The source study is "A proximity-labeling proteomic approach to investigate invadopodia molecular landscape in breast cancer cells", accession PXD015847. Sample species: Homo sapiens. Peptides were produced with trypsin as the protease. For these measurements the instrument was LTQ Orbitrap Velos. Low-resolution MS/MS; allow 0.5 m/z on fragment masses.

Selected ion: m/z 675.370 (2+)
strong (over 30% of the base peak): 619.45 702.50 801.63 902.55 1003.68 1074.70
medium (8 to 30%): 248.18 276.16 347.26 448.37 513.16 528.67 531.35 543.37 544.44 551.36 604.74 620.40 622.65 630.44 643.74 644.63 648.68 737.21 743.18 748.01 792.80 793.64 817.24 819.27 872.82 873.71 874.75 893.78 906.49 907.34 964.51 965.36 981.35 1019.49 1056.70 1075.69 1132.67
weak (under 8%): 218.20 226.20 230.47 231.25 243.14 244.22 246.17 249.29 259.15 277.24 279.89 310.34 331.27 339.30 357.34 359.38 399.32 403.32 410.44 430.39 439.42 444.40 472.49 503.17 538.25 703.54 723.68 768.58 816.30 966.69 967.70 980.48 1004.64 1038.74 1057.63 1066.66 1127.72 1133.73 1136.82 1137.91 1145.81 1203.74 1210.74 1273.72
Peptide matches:
- (cam)-FAATTVEEILAK - moderate, 80%
Neutral mass: 1348.725 Da
What each peak is: 1074.70 (y10), 1003.68 (y9), 702.50 (y6), 801.63 (y7), 902.55 (y8), 248.18 (a2), 276.16 (b2), 630.44 (b6-18), 1056.70 (y10-18), 531.35 (b5-18), 347.26 (b3), 1132.67 (b10), 1019.49 (b9), 906.49 (b8), 1075.69 (y10 iso1), 448.37 (b4), 1203.74 (b11), 703.54 (y6 iso1), 1004.64 (y9 iso1), 1145.81 (y11), 444.40 (y4), 1133.73 (b10 iso1), 430.39 (b4-18), 331.27 (y3), 1127.72 (y11-18), 218.20 (y2)